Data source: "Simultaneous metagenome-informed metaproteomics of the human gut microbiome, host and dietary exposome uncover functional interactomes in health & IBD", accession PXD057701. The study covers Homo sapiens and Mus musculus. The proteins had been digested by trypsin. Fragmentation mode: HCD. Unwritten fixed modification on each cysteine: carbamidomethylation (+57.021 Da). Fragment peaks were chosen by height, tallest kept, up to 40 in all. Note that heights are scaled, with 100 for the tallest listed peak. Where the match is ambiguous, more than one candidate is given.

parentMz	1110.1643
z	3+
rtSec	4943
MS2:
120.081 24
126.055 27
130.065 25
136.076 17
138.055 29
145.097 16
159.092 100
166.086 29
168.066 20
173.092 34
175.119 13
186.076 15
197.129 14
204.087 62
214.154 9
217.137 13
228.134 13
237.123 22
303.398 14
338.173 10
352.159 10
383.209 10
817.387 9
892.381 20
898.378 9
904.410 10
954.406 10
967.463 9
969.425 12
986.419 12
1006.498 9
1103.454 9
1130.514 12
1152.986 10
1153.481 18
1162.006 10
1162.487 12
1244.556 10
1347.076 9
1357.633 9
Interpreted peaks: 120.081 = imm. F, 136.076 = imm. Y, 159.092 = imm. W, 166.086 = y1, 214.154 = a2, 237.123 = y2, 338.173 = y3, 969.425 = b8-NH3, 986.419 = b8, 1006.498 = y9, 1152.986 = b22-H2O^2+, 1153.481 = b22-NH3^2+, 1162.006 = b22^2+
Proposed peptide: QLNYQHSDGSYSTFGNHGGGNTPGNTWLTAF 0.60